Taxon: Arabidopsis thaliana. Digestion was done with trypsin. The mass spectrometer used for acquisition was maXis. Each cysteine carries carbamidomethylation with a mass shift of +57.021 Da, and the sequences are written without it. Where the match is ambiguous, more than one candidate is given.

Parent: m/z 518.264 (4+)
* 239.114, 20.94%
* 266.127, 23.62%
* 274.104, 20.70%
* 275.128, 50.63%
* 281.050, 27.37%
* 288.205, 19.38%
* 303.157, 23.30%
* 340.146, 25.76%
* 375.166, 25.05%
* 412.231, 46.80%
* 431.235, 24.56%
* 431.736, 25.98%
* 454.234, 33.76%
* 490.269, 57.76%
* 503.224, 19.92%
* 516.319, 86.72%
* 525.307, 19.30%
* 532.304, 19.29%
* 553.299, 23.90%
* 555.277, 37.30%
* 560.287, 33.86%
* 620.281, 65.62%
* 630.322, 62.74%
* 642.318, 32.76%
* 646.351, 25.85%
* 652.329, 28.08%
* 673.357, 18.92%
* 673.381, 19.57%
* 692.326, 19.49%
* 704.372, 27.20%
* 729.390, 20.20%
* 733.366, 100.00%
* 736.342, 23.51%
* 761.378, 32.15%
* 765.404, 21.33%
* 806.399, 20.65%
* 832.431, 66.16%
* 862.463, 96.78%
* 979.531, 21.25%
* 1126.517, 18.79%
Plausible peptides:
1) HHTIALSAISSFYTEHQK, good
Intensity explained: 18% | Bond coverage: 7 of 17 | Observed mass: 2069.027 Da
Peak identities:
275.13: b2
412.23: y3
560.29: b5
642.32: y5
765.40: b14^2
673.38: b6
532.30: a5
1126.52: y9